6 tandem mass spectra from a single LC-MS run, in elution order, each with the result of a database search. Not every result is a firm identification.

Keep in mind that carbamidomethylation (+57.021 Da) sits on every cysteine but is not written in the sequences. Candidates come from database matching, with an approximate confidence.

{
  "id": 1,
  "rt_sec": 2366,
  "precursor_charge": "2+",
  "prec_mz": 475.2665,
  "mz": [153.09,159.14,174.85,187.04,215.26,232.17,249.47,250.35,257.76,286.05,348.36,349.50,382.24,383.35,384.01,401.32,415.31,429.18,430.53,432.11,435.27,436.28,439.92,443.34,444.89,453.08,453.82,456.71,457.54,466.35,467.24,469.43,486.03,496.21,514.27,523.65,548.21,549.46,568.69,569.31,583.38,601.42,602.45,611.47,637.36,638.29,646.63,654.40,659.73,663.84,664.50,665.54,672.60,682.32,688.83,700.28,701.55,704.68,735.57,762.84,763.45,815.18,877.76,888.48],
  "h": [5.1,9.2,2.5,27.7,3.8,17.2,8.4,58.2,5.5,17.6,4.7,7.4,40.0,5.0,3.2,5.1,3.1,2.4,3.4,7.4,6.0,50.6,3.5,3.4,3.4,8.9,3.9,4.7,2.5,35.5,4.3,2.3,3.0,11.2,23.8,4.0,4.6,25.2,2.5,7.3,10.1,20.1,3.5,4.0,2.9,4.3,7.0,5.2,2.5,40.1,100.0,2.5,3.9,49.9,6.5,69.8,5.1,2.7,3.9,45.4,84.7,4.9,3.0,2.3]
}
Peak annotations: 153.09 y1 +K[Label:13C(6)], 250.35 y2 +P, 436.28 y4 +SV, 549.46 y5 +I, 664.50 y6 +D, 763.45 y7 +V, 382.24 y7^2, 187.04 b2 +AD, 286.05 b3 +V, 401.32 b4 +D, 514.27 b5 +I, 601.42 b6 +S, 700.28 b7 +V, 232.17 y2-18, 496.21 b5-18, 583.38 b6-18, 682.32 b7-18, 159.14 a2, 466.35 precursor-18^2, 602.45 b6 M+1, 665.54 y6 M+1
Peptide: ADVDISVPK[Label:13C(6)], probability 99%
Elemental formula: C35[13C]6H70N10O15; Theoretical neutral mass: 948.5223 Da

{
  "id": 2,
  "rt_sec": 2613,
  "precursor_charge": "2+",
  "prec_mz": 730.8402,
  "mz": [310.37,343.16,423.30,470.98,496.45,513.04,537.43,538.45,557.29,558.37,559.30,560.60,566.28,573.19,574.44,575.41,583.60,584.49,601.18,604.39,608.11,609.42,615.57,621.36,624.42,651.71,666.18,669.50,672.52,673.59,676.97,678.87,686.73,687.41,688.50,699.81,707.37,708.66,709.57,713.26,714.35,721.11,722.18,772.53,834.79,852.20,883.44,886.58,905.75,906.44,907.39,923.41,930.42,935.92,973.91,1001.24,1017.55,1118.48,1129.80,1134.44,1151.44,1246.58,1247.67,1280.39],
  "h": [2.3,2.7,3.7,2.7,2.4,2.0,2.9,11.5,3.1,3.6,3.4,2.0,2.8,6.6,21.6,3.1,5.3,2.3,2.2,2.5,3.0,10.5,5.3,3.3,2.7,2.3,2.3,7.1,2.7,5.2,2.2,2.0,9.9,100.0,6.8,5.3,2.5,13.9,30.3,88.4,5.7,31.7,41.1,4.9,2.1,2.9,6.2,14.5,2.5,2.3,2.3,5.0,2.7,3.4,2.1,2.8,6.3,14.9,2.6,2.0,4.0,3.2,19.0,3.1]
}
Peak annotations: 310.37 y2 +ER[Label:13C(6)], 423.30 y3 +I, 538.45 y4 +D, 609.42 y5 +A, 772.53 y6 +Y, 886.58 y7 +N, 1017.55 y8 +M, 1118.48 y9 +T, 1247.67 y10 +E, 343.16 b3 +NVE, 923.41 b8, 557.29 b5-18, 558.37 b5-17, 906.44 b8-17, 1134.44 b10-17, 722.18 precursor-18^2
Peptide: NVETMNYADIER[Label:13C(6)], probability 99%
Elemental formula: C54[13C]6H95N17O23S; Theoretical neutral mass: 1459.6709 Da

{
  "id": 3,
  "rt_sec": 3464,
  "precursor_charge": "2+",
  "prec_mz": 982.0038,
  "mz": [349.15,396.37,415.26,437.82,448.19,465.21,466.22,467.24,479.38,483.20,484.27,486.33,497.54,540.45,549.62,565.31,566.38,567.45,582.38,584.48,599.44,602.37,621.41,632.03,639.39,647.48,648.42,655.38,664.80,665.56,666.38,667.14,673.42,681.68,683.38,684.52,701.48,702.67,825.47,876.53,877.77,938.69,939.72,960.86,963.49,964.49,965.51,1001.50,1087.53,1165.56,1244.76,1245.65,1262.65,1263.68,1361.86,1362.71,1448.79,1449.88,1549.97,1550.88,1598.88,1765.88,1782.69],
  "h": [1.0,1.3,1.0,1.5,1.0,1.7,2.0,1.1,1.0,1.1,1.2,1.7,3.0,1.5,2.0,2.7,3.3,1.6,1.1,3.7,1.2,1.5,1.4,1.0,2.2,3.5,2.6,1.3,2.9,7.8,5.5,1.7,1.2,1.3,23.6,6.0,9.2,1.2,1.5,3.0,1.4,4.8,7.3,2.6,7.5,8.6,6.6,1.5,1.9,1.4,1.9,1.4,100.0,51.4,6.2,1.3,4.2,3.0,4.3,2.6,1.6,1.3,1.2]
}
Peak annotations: 549.62 y5, 876.53 y8 +PDD, 963.49 y9 +S, 1262.65 y12 +PSD, 1361.86 y13 +V, 1448.79 y14 +S, 1549.97 y15 +T, 701.48 b8, 647.48 y6-17, 497.54 b6-18, 584.48 b7-18, 683.38 b8-18, 684.52 b8-18 M+1, 702.67 b8 M+1, 1263.68 y12 M+1, 1362.71 y13 M+1, 1449.88 y14 M+1, 1550.88 y15 M+1
Peptide: GTGVVTSVPSDSPDDLAALR[Label:13C(6)], probability 99%
Elemental formula: C76[13C]6H137N23O32; Theoretical neutral mass: 1962.0001 Da

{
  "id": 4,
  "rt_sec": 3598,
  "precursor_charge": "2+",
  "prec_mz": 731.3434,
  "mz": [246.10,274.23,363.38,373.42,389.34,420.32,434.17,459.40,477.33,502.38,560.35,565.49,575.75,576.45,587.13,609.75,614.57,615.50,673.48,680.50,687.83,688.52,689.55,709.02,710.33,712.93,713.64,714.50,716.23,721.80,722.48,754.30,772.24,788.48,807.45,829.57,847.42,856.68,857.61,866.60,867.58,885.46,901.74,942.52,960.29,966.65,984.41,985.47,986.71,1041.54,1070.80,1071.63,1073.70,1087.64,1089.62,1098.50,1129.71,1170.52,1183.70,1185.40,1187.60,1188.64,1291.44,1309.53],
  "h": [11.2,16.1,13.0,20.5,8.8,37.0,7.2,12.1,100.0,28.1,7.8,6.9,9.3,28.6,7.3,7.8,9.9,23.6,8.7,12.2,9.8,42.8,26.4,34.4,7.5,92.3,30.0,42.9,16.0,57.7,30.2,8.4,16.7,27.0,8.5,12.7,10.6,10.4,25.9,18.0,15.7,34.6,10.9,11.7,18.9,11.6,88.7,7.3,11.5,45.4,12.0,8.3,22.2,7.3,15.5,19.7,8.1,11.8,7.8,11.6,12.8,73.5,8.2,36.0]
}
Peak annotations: 373.42 y3 +GYK[Label:13C(6)], 502.38 y4 +E, 615.50 y5 +L, 857.61 y7 +EI, 986.71 y8 +E, 1073.70 y9 +S, 1188.64 y10 +D, 274.23 b2 +SW, 389.34 b3 +D, 847.42 b7, 1089.62 b9 +LE, 1309.53 b11 +GY, 942.52 b8-18, 722.48 precursor-18^2
Peptide: SWDSEEILEGYK[Label:13C(6)], probability 99%
Elemental formula: C59[13C]6H94N14O24; Theoretical neutral mass: 1460.6767 Da

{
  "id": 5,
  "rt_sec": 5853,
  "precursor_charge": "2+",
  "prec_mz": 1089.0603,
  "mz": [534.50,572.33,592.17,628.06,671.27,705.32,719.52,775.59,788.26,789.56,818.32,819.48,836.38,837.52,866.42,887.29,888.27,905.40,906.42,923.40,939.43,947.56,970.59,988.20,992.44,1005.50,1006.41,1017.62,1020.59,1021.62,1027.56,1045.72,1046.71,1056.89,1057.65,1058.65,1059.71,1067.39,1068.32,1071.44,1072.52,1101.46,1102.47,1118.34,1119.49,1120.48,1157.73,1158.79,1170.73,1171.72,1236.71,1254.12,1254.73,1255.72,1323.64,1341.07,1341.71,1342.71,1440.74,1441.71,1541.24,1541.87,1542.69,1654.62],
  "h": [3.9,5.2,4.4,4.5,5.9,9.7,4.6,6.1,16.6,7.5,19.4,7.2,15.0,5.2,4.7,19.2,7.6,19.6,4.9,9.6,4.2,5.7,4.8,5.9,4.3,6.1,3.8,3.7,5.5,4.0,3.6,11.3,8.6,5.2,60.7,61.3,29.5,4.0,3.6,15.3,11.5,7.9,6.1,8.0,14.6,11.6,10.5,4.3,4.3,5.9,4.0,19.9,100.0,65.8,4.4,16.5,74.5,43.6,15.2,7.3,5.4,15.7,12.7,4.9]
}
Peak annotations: 947.56 y8, 1157.73 y10 +PI, 1254.73 y11 +P, 628.06 y11^2, 1341.71 y12 +S, 671.27 y12^2, 1440.74 y13 +V, 1541.87 y14 +T, 836.38 b7, 923.40 b8 +S, 1020.59 b9 +P, 1236.71 y11-18, 1323.64 y12-18, 818.32 b7-18, 905.40 b8-18, 819.48 b7-18 M+1, 837.52 b7 M+1, 1021.62 b9 M+1, 1158.79 y10 M+1, 1255.72 y11 M+1, 1342.71 y12 M+1, 1441.71 y13 M+1, 1542.69 y14 M+1
Peptide: FPDYLTVSPPIGDLQAFYK[Label:13C(6)], probability 99%
Elemental formula: C99[13C]6H151N21O29; Theoretical neutral mass: 2176.1188 Da

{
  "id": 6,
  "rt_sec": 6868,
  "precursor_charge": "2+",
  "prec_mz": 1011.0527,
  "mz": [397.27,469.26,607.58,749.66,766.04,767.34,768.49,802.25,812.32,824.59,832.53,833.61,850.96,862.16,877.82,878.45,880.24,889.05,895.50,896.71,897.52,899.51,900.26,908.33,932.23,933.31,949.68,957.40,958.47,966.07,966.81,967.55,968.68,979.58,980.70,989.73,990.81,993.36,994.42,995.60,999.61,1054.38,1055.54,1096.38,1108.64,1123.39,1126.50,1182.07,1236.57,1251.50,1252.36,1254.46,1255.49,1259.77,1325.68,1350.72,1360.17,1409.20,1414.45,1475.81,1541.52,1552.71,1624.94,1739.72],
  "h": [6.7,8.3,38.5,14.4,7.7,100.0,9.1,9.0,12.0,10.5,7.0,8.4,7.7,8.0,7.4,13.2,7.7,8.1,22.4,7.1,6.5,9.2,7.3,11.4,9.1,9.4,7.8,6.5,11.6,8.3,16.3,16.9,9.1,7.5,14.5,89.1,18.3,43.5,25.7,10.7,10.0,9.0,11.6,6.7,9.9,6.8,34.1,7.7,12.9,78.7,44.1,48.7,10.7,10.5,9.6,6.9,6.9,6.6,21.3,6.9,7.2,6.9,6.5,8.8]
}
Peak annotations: 397.27 y3 +DTR[Label:13C(6)], 607.58 y5 +PI, 767.34 y6 +C, 895.50 y7 +Q, 967.55 y17^2, 1126.50 b11, 1254.46 b12 +Q, 1414.45 b13 +C, 1624.94 b15 +PI, 1739.72 b16 +D, 878.45 y7-17, 958.47 y17-18^2, 1108.64 b11-18, 1236.57 b12-18, 768.49 y6 M+1, 1255.49 b12 M+1
Peptide: SVATLILDSLLQCPIDTR[Label:13C(6)], probability 75%

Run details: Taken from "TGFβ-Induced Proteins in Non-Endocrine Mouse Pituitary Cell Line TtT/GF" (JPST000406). The biological source of the sample is Mus musculus. Conditions of this sample: strain: TtT/GF; material: cultured cells; silac mix: vehicle (light) and TGFβ (heavy); fraction: fraction 2. Proteins were digested with trypsin. For these measurements the instrument was LTQ Orbitrap. Fragments were measured at unit resolution, so match them within 0.5 m/z.